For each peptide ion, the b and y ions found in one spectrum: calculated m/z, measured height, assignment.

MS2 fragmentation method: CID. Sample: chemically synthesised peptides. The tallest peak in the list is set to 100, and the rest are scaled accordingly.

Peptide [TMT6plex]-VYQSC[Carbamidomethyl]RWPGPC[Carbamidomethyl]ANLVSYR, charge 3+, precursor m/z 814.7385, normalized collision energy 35
329.239 | 18.82 = b1
338.182 | 2.35 = y2
376.208 | 14.12 = y6++
425.214 | 8.23 = y3
492.302 | 11.77 = b2
512.266 | 31.76 = b6++
524.283 | 8.23 = y4
540.269 | 14.12 = y9++
568.779 | 4.71 = y10++
605.305 | 20.00 = b7++
617.306 | 21.18 = y11++
620.361 | 17.65 = b3
637.367 | 9.41 = y5
653.832 | 7.06 = b8++
682.343 | 15.30 = b9++
707.393 | 11.77 = b4
710.346 | 10.59 = y12++
730.869 | 5.88 = b10++
751.410 | 42.36 = y6
788.396 | 36.47 = y13++
822.447 | 9.41 = y7
846.403 | 9.41 = b12++
867.423 | 9.41 = b5
868.411 | 10.59 = y14++
903.424 | 58.84 = b13++
911.927 | 17.65 = y15++
959.966 | 22.35 = b14++
975.957 | 10.59 = y16++
982.477 | 7.06 = y8
1009.501 | 32.93 = b15++
1023.524 | 9.41 = b6
1053.017 | 11.77 = b16++
1057.488 | 100.00 = y17++
1079.530 | 16.47 = y9
1134.548 | 15.30 = b17++
1136.552 | 34.11 = y10
1209.604 | 4.71 = b7
1233.604 | 42.36 = y11
1363.678 | 2.35 = b9
1419.684 | 12.94 = y12

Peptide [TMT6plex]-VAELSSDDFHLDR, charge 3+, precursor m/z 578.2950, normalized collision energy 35
175.119 | 18.01 = y1
290.146 | 24.00 = y2
329.239 | 7.00 = b1
344.182 | 47.00 = y5++
400.276 | 22.00 = b2
403.230 | 79.98 = y3
459.209 | 1.00 = y7++
529.318 | 100.00 = b3
540.289 | 81.98 = y4
546.241 | 2.00 = y9++
642.402 | 89.01 = b4
665.827 | 39.99 = b10++
667.305 | 37.01 = y11++
687.357 | 33.01 = y5
702.823 | 4.00 = y12++
729.434 | 40.99 = b5
779.883 | 58.01 = b12++
802.384 | 29.00 = y6
816.466 | 8.00 = b6
917.411 | 23.00 = y7
931.493 | 23.00 = b7
1004.443 | 22.00 = y8
1046.520 | 48.00 = b8
1091.475 | 12.00 = y9
1193.589 | 21.00 = b9

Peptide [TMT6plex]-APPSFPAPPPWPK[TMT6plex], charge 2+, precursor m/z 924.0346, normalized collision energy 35
301.207 | 3.00 = b1
376.276 | 1.00 = y1
473.328 | 23.00 = y2
475.787 | 2.00 = y6++
582.345 | 3.00 = b4
729.413 | 12.00 = b5
756.461 | 9.00 = y4
773.935 | 100.00 = y12++
853.513 | 7.00 = y5
897.503 | 24.00 = b7
950.566 | 36.01 = y6
994.556 | 1.00 = b8
1021.603 | 2.00 = y7
1118.656 | 14.00 = y8
1265.724 | 2.00 = y9
1374.741 | 10.00 = b11
1546.862 | 7.00 = y12

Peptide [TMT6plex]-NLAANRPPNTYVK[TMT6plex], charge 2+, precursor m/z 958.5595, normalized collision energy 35
344.213 | 17.00 = b1
376.276 | 34.01 = y1
457.297 | 17.00 = b2
475.344 | 13.00 = y2
475.779 | 2.00 = y6++
483.788 | 1.00 = b7++
524.305 | 3.00 = y7++
528.334 | 23.00 = b3
589.336 | 2.00 = b9++
599.371 | 14.00 = b4
602.356 | 4.00 = y8++
638.407 | 11.00 = y3
639.859 | 8.00 = b10++
659.377 | 2.00 = y9++
694.896 | 6.00 = y10++
713.414 | 20.00 = b5
721.391 | 18.99 = b11++
730.415 | 12.00 = y11++
739.455 | 10.00 = y4
770.925 | 16.00 = b12++
786.957 | 9.00 = y12++
853.498 | 14.00 = y5
869.515 | 56.98 = b6
950.551 | 23.00 = y6
1047.604 | 100.00 = y7
1177.664 | 8.00 = b9
1203.705 | 7.00 = y8
1278.712 | 5.00 = b10
1317.748 | 9.00 = y9
1388.785 | 14.00 = y10
1441.775 | 9.00 = b11
1459.822 | 17.00 = y11
1540.843 | 27.00 = b12
1572.906 | 7.00 = y12

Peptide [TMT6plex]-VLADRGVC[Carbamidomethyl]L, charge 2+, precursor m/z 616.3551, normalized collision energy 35
292.133 | 25.00 = y2
302.665 | 4.00 = y5++
329.239 | 54.98 = b1
391.201 | 4.00 = y3
392.748 | 37.01 = b5++
421.258 | 13.00 = b6++
442.323 | 33.01 = b2
448.222 | 4.00 = y4
470.793 | 22.00 = b7++
513.360 | 25.00 = b3
550.808 | 83.98 = b8++
604.324 | 97.02 = y5
628.387 | 99.02 = b4
719.350 | 13.00 = y6
784.488 | 6.00 = b5
790.388 | 49.00 = y7
841.509 | 2.00 = b6
903.472 | 100.00 = y8
940.578 | 9.00 = b7

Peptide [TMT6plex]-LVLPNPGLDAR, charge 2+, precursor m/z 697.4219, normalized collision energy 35
246.156 | 58.01 = y2
343.254 | 35.01 = b1
361.183 | 2.00 = y3
442.323 | 56.98 = b2
555.407 | 75.98 = b3
628.341 | 12.00 = y6
652.460 | 2.00 = b4
742.384 | 3.00 = y7
766.502 | 31.01 = b5
839.437 | 79.00 = y8
920.577 | 4.00 = b7
952.521 | 37.99 = y9
1033.661 | 7.00 = b8
1051.589 | 45.00 = y10
1148.688 | 100.00 = b9
1219.725 | 7.00 = b10

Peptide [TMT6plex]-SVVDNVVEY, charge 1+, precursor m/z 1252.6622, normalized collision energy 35
416.271 | 14.00 = b2
515.339 | 16.00 = b3
630.366 | 100.00 = b4
744.409 | 56.01 = b5
843.477 | 72.02 = b6
942.546 | 47.00 = b7
1071.588 | 37.99 = b8

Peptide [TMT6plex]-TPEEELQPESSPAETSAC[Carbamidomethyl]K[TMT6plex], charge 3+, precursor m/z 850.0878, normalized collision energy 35
331.218 | 1.20 = b1
376.276 | 8.44 = y1
462.737 | 1.20 = y6++
536.306 | 22.89 = y2
546.781 | 13.26 = y8++
557.313 | 1.20 = b3
590.297 | 3.61 = y9++
607.344 | 15.66 = y3
633.813 | 3.61 = y10++
686.356 | 3.61 = b4
694.376 | 14.45 = y4
698.335 | 6.02 = y11++
746.861 | 83.15 = y12++
795.423 | 15.66 = y5
810.890 | 6.02 = y13++
815.398 | 14.45 = b5
867.432 | 1.20 = y14++
924.466 | 4.82 = y6
928.482 | 15.66 = b6
931.954 | 1.20 = y15++
995.503 | 2.41 = y7
996.475 | 1.20 = y16++
1056.541 | 100.00 = b7
1092.556 | 27.71 = y8
1179.588 | 4.82 = y9
1266.620 | 2.41 = y10
1282.636 | 4.82 = b9
1369.668 | 3.61 = b10
1456.700 | 9.64 = b11
1492.715 | 4.82 = y12

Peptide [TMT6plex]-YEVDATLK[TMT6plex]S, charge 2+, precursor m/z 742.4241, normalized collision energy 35
393.234 | 7.00 = b1
432.255 | 2.00 = y6++
463.308 | 7.00 = y2
522.276 | 17.00 = b2
576.392 | 5.00 = y3
621.345 | 7.00 = b3
677.440 | 13.00 = y4
689.903 | 100.00 = b8++
736.371 | 14.00 = b4
748.477 | 10.00 = y5
807.409 | 3.00 = b5
863.504 | 9.00 = y6
908.456 | 4.00 = b6
962.572 | 10.00 = y7
1021.540 | 3.00 = b7
1091.615 | 6.00 = y8

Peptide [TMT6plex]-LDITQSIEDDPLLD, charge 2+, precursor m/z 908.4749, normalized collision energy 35
343.254 | 21.05 = b1
360.213 | 10.53 = y3
457.266 | 21.05 = y4
458.281 | 15.79 = b2
571.365 | 26.32 = b3
572.293 | 21.05 = y5
672.413 | 68.44 = b4
687.320 | 15.79 = y6
800.472 | 52.63 = b5
816.362 | 21.05 = y7
887.504 | 100.00 = b6
929.446 | 10.53 = y8
1000.588 | 42.11 = b7
1016.478 | 26.32 = y9
1129.630 | 31.59 = b8
1144.537 | 10.53 = y10
1244.657 | 21.05 = b9
1245.584 | 15.79 = y11
1359.684 | 57.89 = b10
1456.737 | 5.26 = b11
1473.696 | 21.05 = y13
1569.821 | 10.53 = b12

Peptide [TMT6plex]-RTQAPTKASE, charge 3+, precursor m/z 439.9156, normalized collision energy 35
148.060 | 8.00 = y1
193.639 | 2.00 = b1++
217.616 | 2.00 = y4++
235.092 | 25.00 = y2
244.163 | 2.00 = b2++
306.130 | 2.00 = y3
308.192 | 4.00 = b3++
316.666 | 4.00 = y6++
343.711 | 9.00 = b4++
352.185 | 6.00 = y7++
386.271 | 12.00 = b1
392.237 | 8.00 = b5++
416.214 | 4.00 = y8++
442.761 | 4.00 = b6++
487.319 | 2.00 = b2
506.809 | 100.00 = b7++
535.272 | 2.00 = y5
542.327 | 91.02 = b8++
585.843 | 18.99 = b9++
615.378 | 3.00 = b3
632.325 | 9.00 = y6
686.415 | 2.00 = b4
703.362 | 1.00 = y7
884.515 | 1.00 = b6

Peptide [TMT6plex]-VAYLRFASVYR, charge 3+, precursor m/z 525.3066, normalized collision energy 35
175.119 | 14.73 = y1
262.645 | 1.05 = y4++
298.164 | 1.05 = y5++
329.239 | 8.42 = b1
338.182 | 6.32 = y2
371.698 | 3.16 = y6++
400.276 | 23.16 = b2
416.766 | 36.84 = b5++
437.251 | 6.32 = y3
449.748 | 4.21 = y7++
490.300 | 9.47 = b6++
506.290 | 76.86 = y8++
563.339 | 34.74 = b3
569.335 | 35.79 = b8++
587.822 | 4.21 = y9++
595.320 | 32.64 = y5
618.869 | 94.73 = b9++
623.341 | 28.42 = y10++
676.423 | 16.85 = b4
700.400 | 100.00 = b10++
742.388 | 44.21 = y6
832.524 | 1.05 = b5
1137.662 | 3.16 = b8
1236.730 | 3.16 = b9
1245.674 | 1.05 = y10